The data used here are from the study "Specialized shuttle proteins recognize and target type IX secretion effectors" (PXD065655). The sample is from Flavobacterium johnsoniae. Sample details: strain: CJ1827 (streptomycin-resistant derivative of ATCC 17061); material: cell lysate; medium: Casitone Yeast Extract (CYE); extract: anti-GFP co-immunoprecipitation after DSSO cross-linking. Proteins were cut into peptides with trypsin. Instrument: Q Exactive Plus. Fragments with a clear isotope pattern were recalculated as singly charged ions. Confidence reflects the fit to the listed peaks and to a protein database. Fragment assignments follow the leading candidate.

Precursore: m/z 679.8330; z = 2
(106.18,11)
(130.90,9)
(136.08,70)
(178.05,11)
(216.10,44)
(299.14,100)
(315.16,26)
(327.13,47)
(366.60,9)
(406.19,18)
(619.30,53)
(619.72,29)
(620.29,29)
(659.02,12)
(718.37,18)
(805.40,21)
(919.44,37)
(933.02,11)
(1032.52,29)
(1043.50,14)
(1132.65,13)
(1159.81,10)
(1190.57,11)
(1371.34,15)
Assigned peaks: 406.19: y(3) | 619.30: y(6) | 718.37: y(7) | 805.40: y(8) | 919.44: y(9) | 1032.52: y(10) | 327.13: b(2) | 299.14: a(2) | 315.16: int(INS) | 136.08: Y immonium
Shortlist:
1) YYINSVGGVD(+57.02)SK [likely]
Precursor neutral mass: 1357.651 Da